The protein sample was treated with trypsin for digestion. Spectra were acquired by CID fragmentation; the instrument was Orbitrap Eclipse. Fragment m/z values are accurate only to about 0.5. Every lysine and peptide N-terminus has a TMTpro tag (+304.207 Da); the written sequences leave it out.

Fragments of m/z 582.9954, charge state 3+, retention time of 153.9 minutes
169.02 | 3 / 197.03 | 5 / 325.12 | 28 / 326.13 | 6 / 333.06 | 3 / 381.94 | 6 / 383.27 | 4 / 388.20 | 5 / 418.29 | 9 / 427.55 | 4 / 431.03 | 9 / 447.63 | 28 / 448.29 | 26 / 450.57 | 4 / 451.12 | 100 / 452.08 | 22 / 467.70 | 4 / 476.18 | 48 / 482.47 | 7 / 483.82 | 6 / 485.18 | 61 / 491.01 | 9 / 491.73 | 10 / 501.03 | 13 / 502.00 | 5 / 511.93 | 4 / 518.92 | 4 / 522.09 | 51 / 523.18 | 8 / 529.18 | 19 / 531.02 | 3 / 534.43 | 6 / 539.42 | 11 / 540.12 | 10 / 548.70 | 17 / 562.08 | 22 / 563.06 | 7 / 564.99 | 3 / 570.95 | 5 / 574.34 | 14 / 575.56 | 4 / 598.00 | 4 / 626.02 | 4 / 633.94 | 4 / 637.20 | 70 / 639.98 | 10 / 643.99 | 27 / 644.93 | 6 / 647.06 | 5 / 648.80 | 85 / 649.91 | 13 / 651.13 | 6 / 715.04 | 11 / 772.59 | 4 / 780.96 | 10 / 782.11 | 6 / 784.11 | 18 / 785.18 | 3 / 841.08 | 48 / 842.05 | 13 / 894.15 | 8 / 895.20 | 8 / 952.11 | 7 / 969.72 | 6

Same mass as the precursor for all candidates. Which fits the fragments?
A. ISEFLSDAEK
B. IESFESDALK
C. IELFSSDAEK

Final answer: A, ISEFLSDAEK. b and y ions with a match: 10 for A, 5 for B and 7 for C.

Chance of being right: 0.99
Peak identities: 451.12 = y1 | 483.82 = y6 2+ | 418.29 = b1 | 447.63 = b5 2+ | 491.73 = b6 2+ | 648.80 = b9 2+ | 639.98 = b9-H2O 2+ | 452.08 = y1 iso1